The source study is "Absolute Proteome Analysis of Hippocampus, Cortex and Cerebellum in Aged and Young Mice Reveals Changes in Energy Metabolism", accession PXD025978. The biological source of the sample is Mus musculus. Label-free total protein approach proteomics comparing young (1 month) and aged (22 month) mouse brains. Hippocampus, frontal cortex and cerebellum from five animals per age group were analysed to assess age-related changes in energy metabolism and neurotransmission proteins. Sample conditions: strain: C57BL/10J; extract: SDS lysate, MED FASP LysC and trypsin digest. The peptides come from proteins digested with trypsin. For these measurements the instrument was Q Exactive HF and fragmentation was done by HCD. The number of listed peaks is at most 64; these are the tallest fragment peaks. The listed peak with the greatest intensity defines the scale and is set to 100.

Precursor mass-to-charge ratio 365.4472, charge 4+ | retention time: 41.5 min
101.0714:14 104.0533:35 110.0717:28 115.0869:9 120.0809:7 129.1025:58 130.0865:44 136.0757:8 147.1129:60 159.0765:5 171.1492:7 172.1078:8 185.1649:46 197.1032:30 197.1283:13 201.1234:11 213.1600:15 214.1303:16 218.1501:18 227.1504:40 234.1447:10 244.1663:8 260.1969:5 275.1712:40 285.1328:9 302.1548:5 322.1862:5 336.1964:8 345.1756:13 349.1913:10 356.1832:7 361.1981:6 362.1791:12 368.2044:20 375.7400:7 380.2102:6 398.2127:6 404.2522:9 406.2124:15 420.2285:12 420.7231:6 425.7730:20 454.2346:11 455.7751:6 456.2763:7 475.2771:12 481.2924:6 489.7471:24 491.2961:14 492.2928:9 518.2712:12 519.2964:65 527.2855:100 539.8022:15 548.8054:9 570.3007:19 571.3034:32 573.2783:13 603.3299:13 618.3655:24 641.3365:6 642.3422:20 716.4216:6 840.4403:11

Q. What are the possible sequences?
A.
  GRPGIIRGMDMGAK (very high)

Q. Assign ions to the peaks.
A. 104.0533 (imm(M)), 129.1025 (y1-H2O), 130.0865 (y1-NH3), 147.1129 (y1), 197.1032 (b2-NH3), 201.1234 (y2-NH3), 214.1303 (b2), 218.1501 (y2), 275.1712 (y3), 368.2044 (b4), 375.7400 (b7++), 404.2522 (b8++), 406.2124 (y4), 481.2924 (b5), 489.7471 (y9++), 527.2855 (b10++)